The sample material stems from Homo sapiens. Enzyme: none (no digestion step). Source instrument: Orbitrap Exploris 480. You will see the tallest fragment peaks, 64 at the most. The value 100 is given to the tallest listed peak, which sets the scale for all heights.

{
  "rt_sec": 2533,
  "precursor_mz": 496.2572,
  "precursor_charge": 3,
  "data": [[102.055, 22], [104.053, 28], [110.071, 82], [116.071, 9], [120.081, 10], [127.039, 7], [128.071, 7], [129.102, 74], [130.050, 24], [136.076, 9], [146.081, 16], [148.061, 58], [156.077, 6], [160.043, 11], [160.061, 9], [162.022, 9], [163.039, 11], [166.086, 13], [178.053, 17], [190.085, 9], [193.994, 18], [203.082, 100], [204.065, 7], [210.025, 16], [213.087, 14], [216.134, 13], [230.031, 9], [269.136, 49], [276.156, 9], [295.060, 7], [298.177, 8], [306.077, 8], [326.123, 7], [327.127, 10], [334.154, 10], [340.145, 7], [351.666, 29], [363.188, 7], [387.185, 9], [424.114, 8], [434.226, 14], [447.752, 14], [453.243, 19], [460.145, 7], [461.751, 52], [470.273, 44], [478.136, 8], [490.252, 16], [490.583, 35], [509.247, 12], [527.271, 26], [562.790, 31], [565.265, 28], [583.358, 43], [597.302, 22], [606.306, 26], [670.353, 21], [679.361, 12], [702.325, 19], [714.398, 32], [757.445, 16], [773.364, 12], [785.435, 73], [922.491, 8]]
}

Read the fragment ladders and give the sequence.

Precursor: m/z 496.2572; charge: 3+; neutral mass: 1485.750 Da.

y series from the C-terminal end, starting value H2O + H+ (19.018):
y1 148.061: +129.043 = E
y2 276.156: +128.095 = K
y3 363.188: +87.032 = S
y4 434.226: +71.038 = A
y5 565.265: +131.039 = M
y6 702.325: +137.060 = H
y7 773.364: +71.039 = A
Last y ion to MH+: 713.39 = a stretch of undetermined residues

The b series goes from the N-terminus, and its starting value is a proton (1.007):
b 470.273: +469.266 = a stretch of undetermined residues
b 583.358: +113.085 = L/I
b 714.398: +131.040 = M
b 785.435: +71.037 = A
b 922.491: +137.056 = H

So far the sequence reads [469.266 Da]LMAHMASKE, with masses in place of the unread parts. Read L as L or I.

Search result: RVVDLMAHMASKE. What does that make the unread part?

- RVVD: calculated 469.265, observed 469.266
Calculated mass 1485.743 Da; observed 1485.750 Da.

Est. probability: 99%
Peaks accounted for: {"y1": 148.06, "y2": 276.16, "y3": 363.19, "y4": 434.23, "y5": 565.27, "y6": 702.33, "y6++": 351.67, "y7": 773.36, "y7++": 387.19, "y9++": 509.25, "b4": 470.27, "b5": 583.36, "b6": 714.40, "b7": 785.44, "b8": 922.49, "b8++": 461.75, "b9++": 527.27, "b10++": 562.79, "b11++": 606.31, "b12++": 670.35, "y1-H2O": 130.05, "b2-NH3++": 120.08, "b4-NH3": 453.24, "b11-H2O++": 597.30, "a7": 757.45, "p-H2O+++": 490.25, "p-NH3+++": 490.58, "int(SK)": 216.13, "int(MAH)": 340.15, "immonium E": 102.06, "immonium M": 104.05, "immonium H": 110.07}